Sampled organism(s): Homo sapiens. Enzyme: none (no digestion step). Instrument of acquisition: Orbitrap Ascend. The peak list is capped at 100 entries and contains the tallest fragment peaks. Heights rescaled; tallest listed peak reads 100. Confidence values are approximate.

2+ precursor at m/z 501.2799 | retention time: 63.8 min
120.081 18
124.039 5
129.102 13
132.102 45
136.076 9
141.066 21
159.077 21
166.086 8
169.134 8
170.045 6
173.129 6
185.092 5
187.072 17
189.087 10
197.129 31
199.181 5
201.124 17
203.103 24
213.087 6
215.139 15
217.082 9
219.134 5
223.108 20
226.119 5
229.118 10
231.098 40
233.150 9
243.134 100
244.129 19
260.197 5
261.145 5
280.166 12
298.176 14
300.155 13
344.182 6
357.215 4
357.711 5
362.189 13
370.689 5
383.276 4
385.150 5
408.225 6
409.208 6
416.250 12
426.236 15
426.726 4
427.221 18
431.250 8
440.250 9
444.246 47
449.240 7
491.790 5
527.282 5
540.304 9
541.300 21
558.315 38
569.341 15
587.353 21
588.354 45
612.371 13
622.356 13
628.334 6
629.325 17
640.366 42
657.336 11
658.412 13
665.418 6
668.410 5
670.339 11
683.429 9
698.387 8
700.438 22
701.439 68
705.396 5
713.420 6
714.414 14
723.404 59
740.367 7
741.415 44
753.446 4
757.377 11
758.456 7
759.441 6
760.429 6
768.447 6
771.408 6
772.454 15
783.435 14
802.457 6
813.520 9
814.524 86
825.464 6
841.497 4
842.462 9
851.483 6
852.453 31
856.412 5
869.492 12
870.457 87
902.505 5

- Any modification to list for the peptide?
  No modifications to list.

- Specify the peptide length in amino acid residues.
  The peptide has 9 residues.

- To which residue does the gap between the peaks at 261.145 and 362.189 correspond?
  The gap is 101.044, which matches threonine (T), residue mass 101.048.

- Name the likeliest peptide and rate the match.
  KDSIPVTEL
Match confidence: confident, 99%
Competing matches: none close

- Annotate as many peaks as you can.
  132.102 y(1)+; 261.145 y(2)+; 362.189 y(3)+; 558.315 y(5)+; 244.129 b(2)+; 444.246 b(4)+; 541.300 b(5)+; 640.366 b(6)+; 741.415 b(7)+; 870.457 b(8)+; 243.134 y(2)-H2O+; 344.182 y(3)-H2O+; 540.304 y(5)-H2O+; 226.119 b(2)-H2O+; 426.236 b(4)-H2O+; 427.221 b(4)-NH3+; 622.356 b(6)-H2O+; 723.404 b(7)-H2O+; 852.453 b(8)-H2O+; 426.726 b(8)-H2O++; 416.250 a(4)+; 612.371 a(6)+; 713.420 a(7)+; 842.462 a(8)+; 280.166 internal-SIP-H2O; 298.176 internal-SIP